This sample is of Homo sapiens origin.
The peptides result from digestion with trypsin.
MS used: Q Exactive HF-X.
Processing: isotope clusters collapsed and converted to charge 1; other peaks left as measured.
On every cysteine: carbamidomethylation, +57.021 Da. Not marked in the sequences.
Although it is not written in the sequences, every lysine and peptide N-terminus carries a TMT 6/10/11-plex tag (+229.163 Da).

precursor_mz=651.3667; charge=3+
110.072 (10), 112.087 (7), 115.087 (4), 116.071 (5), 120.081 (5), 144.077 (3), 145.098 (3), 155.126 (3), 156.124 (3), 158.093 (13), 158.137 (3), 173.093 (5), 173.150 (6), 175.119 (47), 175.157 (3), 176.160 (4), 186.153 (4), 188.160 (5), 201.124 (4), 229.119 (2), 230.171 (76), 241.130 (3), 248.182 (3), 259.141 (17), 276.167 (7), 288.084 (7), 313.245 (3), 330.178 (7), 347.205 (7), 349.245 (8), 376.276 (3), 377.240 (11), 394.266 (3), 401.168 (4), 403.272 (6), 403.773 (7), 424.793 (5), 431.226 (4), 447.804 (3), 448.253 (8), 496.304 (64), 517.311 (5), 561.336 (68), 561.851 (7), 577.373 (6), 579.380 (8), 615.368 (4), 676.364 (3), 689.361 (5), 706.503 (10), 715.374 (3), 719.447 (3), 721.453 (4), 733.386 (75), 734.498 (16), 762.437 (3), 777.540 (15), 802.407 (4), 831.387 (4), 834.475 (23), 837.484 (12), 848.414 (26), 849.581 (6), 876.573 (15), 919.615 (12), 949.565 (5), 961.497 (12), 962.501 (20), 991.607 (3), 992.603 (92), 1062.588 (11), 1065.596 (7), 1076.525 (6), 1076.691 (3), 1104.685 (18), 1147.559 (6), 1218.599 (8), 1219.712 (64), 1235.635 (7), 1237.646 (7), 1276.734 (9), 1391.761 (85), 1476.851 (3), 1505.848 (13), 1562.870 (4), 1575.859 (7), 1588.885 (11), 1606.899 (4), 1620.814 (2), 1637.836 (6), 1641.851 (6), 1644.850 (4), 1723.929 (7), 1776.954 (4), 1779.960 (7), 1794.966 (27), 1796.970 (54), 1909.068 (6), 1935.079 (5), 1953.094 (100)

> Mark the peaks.
112.09 → R-NH3 immonium
120.08 → F immonium
145.10 → internal-TA-CO
158.09 → y1-NH3
173.09 → internal-TA
175.12 → y1
201.12 → internal-DL-CO
229.12 → internal-DL
230.17 → intact tag
259.14 → y2-NH3
276.17 → y2
288.08 → internal-N[Deamidated]GD
330.18 → y3-NH3
347.21 → y3
349.25 → a1
377.24 → b1
394.27 → b3-H2O^2
401.17 → internal-DLN[Deamidated]G
403.27 → b3^2
431.23 → y4-NH3
448.25 → y4
496.30 → b5^2
561.34 → y5
615.37 → internal-KAAD
676.36 → y6
706.50 → a2
715.37 → y7-H2O
733.39 → y7
734.50 → b2
777.54 → a3
831.39 → y8-NH3
848.41 → y8
876.57 → b4
961.50 → y9
991.61 → b5
1076.53 → y10
1076.69 → a6
1104.69 → b6
1147.56 → y11
1218.60 → y12
1219.71 → b7
1276.73 → b8
1391.76 → b9
1575.86 → y13

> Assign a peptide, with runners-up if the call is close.
FKAADLN[Deamidated]GDLTATR
Conf.: 0.99

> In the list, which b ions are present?
b1, b2, b3, b4, b5, b6, b7, b8 and b9.

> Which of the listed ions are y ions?
y1, y2, y3, y4, y5, y6, y7, y8, y9, y10, y11, y12 and y13.

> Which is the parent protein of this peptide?
Reticulocalbin-1 (RCN1, Q15293), residues 175 to 188.